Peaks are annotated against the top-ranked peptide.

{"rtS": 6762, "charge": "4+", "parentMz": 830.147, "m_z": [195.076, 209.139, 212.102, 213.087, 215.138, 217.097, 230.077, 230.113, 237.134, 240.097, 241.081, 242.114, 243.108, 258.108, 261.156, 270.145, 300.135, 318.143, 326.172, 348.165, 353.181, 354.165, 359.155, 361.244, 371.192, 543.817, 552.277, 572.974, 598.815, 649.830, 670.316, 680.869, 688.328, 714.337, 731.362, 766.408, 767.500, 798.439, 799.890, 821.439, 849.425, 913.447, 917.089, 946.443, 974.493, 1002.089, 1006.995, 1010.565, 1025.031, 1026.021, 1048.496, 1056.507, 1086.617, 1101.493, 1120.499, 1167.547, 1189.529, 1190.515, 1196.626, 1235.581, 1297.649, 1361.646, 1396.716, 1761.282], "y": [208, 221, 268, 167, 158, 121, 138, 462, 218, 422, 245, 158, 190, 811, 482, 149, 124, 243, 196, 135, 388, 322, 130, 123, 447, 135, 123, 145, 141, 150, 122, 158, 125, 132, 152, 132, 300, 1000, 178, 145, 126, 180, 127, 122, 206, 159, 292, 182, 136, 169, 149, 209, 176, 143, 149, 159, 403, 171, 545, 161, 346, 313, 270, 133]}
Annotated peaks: 261.156 is y2 +NK; 1120.499 is y10; 1361.646 is y12 +LQ; 913.447 is y16^2; 1235.581 is y22^2; 258.108 is b2 +QE; 371.192 is b3 +I; 359.155 is y3-17; 714.337 is y7-64; 1056.507 is y10-64; 1297.649 is y12-64; 1396.716 is y13-64; 1048.496 is y19-17^2; 240.097 is b2-18; 241.081 is b2-17; 353.181 is b3-18; 354.165 is b3-17; 688.328 is b6-18; 230.113 is a2
Possible sequences: {"QEIFSTAADNQTSVEVHVLQGERPM[Oxidation]ASDNK": "60%"}
Measured neutral mass: 3316.559 Da

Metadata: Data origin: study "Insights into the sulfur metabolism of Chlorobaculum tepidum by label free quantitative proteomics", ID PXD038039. Source organism: Chlorobaculum tepidum TLS. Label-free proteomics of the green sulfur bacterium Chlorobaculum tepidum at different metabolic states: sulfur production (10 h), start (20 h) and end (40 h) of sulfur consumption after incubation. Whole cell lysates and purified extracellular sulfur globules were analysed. Experimental condition: material: whole cell lysate; time: 40 hours post incubation. Enzyme: trypsin. The fragments were produced by HCD.